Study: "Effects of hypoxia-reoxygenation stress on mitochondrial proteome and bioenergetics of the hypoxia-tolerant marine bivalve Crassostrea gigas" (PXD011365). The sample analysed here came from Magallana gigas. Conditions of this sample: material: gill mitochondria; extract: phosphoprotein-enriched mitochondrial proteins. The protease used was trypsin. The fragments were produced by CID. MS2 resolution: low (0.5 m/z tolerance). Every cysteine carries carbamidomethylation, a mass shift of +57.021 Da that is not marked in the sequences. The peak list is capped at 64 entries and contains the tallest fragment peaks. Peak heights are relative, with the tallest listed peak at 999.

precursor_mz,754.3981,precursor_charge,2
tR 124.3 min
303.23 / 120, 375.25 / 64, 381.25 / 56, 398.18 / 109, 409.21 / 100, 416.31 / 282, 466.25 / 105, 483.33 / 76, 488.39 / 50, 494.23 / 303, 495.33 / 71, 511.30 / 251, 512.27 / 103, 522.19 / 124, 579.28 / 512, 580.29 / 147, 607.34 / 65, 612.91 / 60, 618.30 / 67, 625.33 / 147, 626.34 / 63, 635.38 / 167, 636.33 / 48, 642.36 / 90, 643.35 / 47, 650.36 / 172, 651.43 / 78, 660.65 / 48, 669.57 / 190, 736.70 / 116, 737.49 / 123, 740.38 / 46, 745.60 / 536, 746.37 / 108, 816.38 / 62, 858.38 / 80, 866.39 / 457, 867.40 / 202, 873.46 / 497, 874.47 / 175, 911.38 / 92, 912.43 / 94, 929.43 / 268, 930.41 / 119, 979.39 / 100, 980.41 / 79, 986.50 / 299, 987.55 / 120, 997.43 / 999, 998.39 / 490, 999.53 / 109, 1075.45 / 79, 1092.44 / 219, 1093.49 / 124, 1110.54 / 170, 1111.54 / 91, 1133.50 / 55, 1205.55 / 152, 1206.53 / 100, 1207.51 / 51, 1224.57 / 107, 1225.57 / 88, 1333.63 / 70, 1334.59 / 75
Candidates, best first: {"GLLNIMDTAYIQR": "confident, 99%"}
Modified residues: none | Formula: C66H110N18O20S | Precursor mass error: -3.2 ppm | Explained intensity: 71% | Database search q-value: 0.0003 | Measured neutral mass: 1506.782 Da
Annotated peaks:
303.23 / 120 <y_2>, 375.25 / 64 <unknown>, 381.25 / 56 <b_4-NH3>, 398.18 / 109 <b_4>, 409.21 / 100 <unknown>, 416.31 / 282 <y_3>, 466.25 / 105 <unknown>, 483.33 / 76 <a_5>, 488.39 / 50 <unknown>, 494.23 / 303 <b_5-NH3>, 495.33 / 71 <b_5-NH3 13C>, 511.30 / 251 <b_5>, 512.27 / 103 <b_5 13C>, 522.19 / 124 <unknown>, 579.28 / 512 <y_4>, 580.29 / 147 <y_4 13C>, 607.34 / 65 <unknown>, 612.91 / 60 <y_10++>, 618.30 / 67 <unknown>, 625.33 / 147 <b_6-NH3>, 626.34 / 63 <b_6-NH3 13C>, 635.38 / 167 <unknown>, 636.33 / 48 <unknown>, 642.36 / 90 <b_6>, 643.35 / 47 <b_6 13C>, 650.36 / 172 <y_5>, 651.43 / 78 <y_5 13C>, 660.65 / 48 <unknown>, 669.57 / 190 <y_11++>, 736.70 / 116 <unknown>, 737.49 / 123 <unknown>, 740.38 / 46 <b_7-NH3>, 745.60 / 536 <parent-H2O++>, 746.37 / 108 <unknown>, 816.38 / 62 <unknown>, 858.38 / 80 <b_8>, 866.39 / 457 <y_7>, 867.40 / 202 <y_7 13C>, 873.46 / 497 <unknown>, 874.47 / 175 <unknown>, 911.38 / 92 <b_9-H2O>, 912.43 / 94 <b_9-NH3>, 929.43 / 268 <b_9>, 930.41 / 119 <b_9 13C>, 979.39 / 100 <y_8-H2O>, 980.41 / 79 <unknown>, 986.50 / 299 <unknown>, 987.55 / 120 <unknown>, 997.43 / 999 <y_8>, 998.39 / 490 <y_8 13C>, 999.53 / 109 <unknown>, 1075.45 / 79 <b_10-NH3>, 1092.44 / 219 <b_10>, 1093.49 / 124 <unknown>, 1110.54 / 170 <y_9>, 1111.54 / 91 <y_9 13C>, 1133.50 / 55 <unknown>, 1205.55 / 152 <b_11>, 1206.53 / 100 <unknown>, 1207.51 / 51 <unknown>, 1224.57 / 107 <y_10>, 1225.57 / 88 <y_10 13C>, 1333.63 / 70 <b_12>, 1334.59 / 75 <unknown>